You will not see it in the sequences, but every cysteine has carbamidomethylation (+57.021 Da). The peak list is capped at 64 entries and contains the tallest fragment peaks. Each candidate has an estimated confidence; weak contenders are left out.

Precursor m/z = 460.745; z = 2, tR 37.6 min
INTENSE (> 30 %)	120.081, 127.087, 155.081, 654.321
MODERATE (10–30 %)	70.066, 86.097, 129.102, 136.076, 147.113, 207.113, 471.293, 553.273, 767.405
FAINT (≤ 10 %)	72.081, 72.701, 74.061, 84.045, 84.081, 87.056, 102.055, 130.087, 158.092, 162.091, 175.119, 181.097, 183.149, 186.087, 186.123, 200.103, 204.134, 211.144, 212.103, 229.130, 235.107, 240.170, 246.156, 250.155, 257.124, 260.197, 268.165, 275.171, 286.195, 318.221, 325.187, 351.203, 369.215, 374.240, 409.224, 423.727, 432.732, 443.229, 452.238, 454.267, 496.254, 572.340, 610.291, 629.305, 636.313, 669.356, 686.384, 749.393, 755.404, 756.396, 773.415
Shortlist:
- FSNTPNLK [0.99]
Mods: none
Calculated monoisotopic mass: 919.4763 Da
Explained intensity: 48%
Cleavages seen: 7 of 7
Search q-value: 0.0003
Protein: Exo-1,4-beta glucosidase (PBR_0352, D8DY03)
Protein's organism: Segatella baroniae
Neutral mass: 919.475 Da
Peak annotations:
70.07  imm P
74.06  imm T
84.08  imm K-NH3
86.10  imm L/I
87.06  imm N
120.08  imm F
129.10  y1-H2O
130.09  y1-NH3
147.11  y1
207.11  a2
212.10  int PN
235.11  b2
260.20  y2
325.19  int PNL
374.24  y3
454.27  y4-NH3
471.29  y4
572.34  y5
669.36  y6-NH3
686.38  y6
755.40  y7-H2O
756.40  y7-NH3
773.42  y7

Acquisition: Biological source: Segatella baroniae B14. Recorded for this sample: strain: B14; material: cells; medium: M2-B. The protease here was trypsin. The fragmentation method was HCD, and the measurements were made on Q Exactive HF.